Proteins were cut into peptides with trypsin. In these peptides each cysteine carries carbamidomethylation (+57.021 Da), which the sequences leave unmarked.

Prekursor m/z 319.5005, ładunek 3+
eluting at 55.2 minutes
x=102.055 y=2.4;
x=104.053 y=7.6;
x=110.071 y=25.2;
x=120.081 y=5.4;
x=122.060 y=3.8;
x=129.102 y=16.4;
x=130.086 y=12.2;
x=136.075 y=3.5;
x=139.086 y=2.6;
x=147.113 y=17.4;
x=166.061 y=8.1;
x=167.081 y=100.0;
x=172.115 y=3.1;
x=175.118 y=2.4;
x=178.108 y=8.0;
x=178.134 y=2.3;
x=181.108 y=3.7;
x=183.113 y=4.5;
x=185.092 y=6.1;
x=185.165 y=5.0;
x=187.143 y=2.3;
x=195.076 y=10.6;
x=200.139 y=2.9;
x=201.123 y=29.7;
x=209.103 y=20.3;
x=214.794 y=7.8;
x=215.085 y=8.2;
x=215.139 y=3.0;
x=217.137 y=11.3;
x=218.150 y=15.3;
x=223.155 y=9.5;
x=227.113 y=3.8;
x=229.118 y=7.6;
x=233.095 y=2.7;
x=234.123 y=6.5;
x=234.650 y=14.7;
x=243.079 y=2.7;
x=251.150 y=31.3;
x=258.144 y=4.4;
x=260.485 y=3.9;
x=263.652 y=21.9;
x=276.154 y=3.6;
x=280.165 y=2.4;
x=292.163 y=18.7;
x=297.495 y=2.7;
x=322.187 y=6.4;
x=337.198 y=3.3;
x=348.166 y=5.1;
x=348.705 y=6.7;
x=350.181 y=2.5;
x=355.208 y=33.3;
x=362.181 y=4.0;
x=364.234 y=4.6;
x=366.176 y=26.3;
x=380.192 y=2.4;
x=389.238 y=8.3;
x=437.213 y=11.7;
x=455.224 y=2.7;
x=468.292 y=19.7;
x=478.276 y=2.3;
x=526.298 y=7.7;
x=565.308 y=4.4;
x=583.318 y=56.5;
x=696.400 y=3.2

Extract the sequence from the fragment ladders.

In neutral form, the 3+ precursor at m/z 319.5005 has a mass of 955.480 Da.

With water plus a proton (19.018) as the starting point, the y ladder from the C-terminus reads:
y1 147.113: +128.095 = K
y2 218.150: +71.037 = A
y3 355.208: +137.058 = H
y4 468.292: +113.084 = L/I
y5 583.318: +115.026 = D
y6 696.400: +113.082 = L/I
Last y ion to MH+: 260.09 = a gap that could be E + M

So far the sequence reads {260.09}LDLHAK, with masses in place of the unread parts. L = Leu or Ile.

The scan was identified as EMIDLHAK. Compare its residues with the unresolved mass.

The gap of 260.09 is EM, calculated 260.083.
Calculated mass 955.480 Da; observed 955.480 Da.

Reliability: 0.99
Marked peaks: 102.06 [a1], 104.05 [immonium M], 110.07 [immonium H], 129.10 [y1-H2O], 130.09 [y1-NH3], 147.11 [y1], 178.11 [y3++], 181.11 [internal HA-CO], 200.14 [y2-H2O], 201.12 [y2-NH3], 209.10 [internal HA], 218.15 [y2], 223.16 [internal LH-CO], 229.12 [internal ID], 233.10 [a2], 234.65 [y4++], 243.08 [b2-H2O], 251.15 [internal LH], 292.16 [y5++], 322.19 [internal LHA], 337.20 [y3-H2O], 348.71 [y6++], 355.21 [y3], 366.18 [internal DLH], 437.21 [internal DLHA], 468.29 [y4], 565.31 [y5-H2O], 583.32 [y5], 696.40 [y6]